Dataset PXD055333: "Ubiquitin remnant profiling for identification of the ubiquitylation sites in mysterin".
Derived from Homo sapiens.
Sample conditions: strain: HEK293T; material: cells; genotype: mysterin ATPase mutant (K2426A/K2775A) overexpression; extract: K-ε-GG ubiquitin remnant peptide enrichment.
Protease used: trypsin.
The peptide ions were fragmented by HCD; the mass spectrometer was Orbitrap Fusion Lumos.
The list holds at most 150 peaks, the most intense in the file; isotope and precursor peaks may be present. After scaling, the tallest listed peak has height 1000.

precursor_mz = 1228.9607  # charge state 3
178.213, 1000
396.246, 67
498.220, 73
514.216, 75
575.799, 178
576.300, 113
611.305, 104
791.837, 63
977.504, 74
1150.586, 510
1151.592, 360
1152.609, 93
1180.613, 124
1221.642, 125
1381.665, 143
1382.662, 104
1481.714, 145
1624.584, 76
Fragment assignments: y10 1150.586, y10++ 575.799, y11 +A 1221.642, y12 +C[Carbamidomethyl] 1381.665, b5 498.220, b6 +L 611.305, b12 1180.613, b22++ 1152.609, internal-PADTE 514.216, y10++ isotope 576.300, y10 isotope 1151.592, y12 isotope 1382.662
Top hit: [Gln->pyro-Glu]-QSLGELIGTLNAAK[GG]VPADTEVVC[Carbamidomethyl]APPTAYIDFAR (prob. 60%)
Observed mass: 3683.860 Da